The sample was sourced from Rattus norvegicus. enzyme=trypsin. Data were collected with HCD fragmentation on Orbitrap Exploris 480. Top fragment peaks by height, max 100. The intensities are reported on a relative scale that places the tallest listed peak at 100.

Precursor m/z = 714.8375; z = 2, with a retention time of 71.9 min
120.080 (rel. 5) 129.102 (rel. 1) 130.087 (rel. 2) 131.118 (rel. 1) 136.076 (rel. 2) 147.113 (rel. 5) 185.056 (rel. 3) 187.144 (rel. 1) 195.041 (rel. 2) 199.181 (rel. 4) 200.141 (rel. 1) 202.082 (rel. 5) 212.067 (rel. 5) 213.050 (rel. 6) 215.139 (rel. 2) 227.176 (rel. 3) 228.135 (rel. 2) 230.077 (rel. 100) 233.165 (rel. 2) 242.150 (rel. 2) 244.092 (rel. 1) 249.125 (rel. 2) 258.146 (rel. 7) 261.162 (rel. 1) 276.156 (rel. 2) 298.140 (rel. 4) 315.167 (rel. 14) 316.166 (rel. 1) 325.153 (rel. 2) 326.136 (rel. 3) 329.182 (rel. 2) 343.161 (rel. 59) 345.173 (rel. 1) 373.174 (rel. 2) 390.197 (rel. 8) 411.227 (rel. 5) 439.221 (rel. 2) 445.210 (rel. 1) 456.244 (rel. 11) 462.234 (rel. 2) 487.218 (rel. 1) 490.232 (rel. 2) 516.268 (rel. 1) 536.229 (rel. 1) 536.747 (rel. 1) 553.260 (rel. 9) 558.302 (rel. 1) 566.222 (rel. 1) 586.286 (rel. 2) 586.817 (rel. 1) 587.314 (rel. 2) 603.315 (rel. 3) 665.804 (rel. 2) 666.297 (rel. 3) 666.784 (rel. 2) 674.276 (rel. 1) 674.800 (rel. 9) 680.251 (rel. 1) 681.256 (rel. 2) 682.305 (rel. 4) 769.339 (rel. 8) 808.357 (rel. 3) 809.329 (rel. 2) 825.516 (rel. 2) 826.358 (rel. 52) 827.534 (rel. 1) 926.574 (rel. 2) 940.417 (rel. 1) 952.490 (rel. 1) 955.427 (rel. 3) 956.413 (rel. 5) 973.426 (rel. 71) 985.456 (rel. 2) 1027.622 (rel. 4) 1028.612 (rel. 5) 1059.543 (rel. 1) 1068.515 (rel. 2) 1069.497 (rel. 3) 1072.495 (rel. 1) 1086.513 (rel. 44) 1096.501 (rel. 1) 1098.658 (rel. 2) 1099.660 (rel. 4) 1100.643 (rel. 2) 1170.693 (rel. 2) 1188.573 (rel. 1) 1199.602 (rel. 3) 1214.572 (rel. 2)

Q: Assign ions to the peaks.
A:
120.080,immonium F
129.102,y1-H2O
130.087,y1-NH3
136.076,immonium Y
147.113,y1
199.181,internal IL-CO
200.141,internal NI-CO
202.082,a2
212.067,b2-H2O
213.050,b2-NH3
227.176,internal IL
228.135,internal NI
230.077,b2
244.092,internal NE
258.146,y2-H2O
276.156,y2
315.167,a3
325.153,b3-H2O
326.136,b3-NH3
343.161,b3
373.174,y3-NH3
390.197,y3
439.221,b4-NH3
456.244,b4
487.218,y8(2+)
536.229,y4-NH3
553.260,y4
586.286,b5-NH3
603.315,b5
682.305,y5
769.339,y6
808.357,y7-H2O
809.329,y7-NH3
826.358,y7
955.427,y8-H2O
956.413,y8-NH3
973.426,y8
1068.515,y9-H2O
1069.497,y9-NH3
1086.513,y9
1199.602,y10

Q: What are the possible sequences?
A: DNILFGSEYNEK
Conf.: secure

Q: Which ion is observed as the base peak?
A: At m/z 230.077: b2, corresponding to the first 2 residues (DN), charge 1+.

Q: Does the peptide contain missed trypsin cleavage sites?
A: None present.

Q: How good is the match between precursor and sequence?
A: Expected m/z 714.8357; deviation +2.5 ppm.

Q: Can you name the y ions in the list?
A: y1, y2, y3, y4, y5, y6, y7, y8, y9 and y10.